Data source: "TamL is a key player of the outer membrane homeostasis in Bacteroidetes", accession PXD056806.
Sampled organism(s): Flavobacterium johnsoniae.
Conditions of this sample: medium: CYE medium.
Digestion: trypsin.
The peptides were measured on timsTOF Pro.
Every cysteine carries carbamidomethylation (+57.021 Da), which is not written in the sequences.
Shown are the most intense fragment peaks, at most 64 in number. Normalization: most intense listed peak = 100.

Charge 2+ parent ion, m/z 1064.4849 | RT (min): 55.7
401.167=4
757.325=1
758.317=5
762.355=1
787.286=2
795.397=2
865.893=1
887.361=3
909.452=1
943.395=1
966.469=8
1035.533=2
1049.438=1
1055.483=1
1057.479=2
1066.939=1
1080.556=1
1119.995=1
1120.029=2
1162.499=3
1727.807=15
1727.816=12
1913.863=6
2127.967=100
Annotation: 2127.97 prec | 1727.81 y16 | 966.47 y10 | 1913.86 y18 | 401.17 b4 | 1162.50 b10 | 795.40 y8 | 757.33 b7 | 1049.44 b9 | 909.45 y9 | 1055.48 prec-H2O^2+ | 762.36 int. PCVEYL
Potential peptides:
1. VDGEPCVEYLGNGSAGNYVK, probability 90%
Calculated monoisotopic mass: 2126.9579 Da | Share of listed intensity explained: 81% | Neutral mass: 2126.955 Da | Stretches of unproven order: V1-D2, G3-E4, P5-V7, E8-Y9, G13-K20